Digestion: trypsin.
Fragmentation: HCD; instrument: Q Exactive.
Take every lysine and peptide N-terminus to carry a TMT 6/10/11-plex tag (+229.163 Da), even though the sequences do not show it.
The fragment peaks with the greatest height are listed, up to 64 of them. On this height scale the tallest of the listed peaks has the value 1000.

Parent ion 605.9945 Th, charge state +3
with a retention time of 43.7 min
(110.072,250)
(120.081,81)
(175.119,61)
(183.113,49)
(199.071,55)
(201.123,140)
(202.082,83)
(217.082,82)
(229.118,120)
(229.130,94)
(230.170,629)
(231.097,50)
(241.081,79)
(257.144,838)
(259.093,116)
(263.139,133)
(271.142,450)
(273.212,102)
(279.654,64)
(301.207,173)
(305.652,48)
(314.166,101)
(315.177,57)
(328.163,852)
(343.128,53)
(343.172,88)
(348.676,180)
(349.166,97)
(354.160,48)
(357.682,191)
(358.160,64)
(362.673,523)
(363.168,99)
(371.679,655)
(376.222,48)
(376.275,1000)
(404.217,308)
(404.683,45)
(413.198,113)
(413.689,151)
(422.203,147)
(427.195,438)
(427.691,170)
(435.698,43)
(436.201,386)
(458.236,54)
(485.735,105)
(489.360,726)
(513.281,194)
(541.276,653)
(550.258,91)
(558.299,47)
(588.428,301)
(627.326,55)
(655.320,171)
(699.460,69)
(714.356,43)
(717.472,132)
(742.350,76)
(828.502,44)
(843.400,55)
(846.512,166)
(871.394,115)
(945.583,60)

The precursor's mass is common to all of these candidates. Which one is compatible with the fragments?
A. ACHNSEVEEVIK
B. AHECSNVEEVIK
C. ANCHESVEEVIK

The answer is A. Matching b and y ions: 18 for A, 11 for B and 13 for C.

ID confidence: confident
Matched peaks: imm(H) 110.072, int SE-H2O 199.071, int EV-CO 201.123, int NS 202.082, int SE 217.082, int EV 229.118, intact tag 230.170, int EE-CO 231.097, int EE-H2O 241.081, int EE 259.093, b3(2+) 271.142, a1 273.212, b1 301.207, b4(2+) 328.163, int EVE 358.160, b5-H2O(2+) 362.673, b5-NH3(2+) 363.168, b5(2+) 371.679, a2 376.222, y1 376.275, b2 404.217, b6-H2O(2+) 427.195, b6-NH3(2+) 427.691, b6(2+) 436.201, b7(2+) 485.735, y2 489.360, a3 513.281, b3 541.276, b8(2+) 550.258, y3 588.428, a4 627.326, b4 655.320, y4-H2O 699.460, a5 714.356, y4 717.472, b5 742.350, y5-H2O 828.502, a6 843.400, y5 846.512, b6 871.394, y6 945.583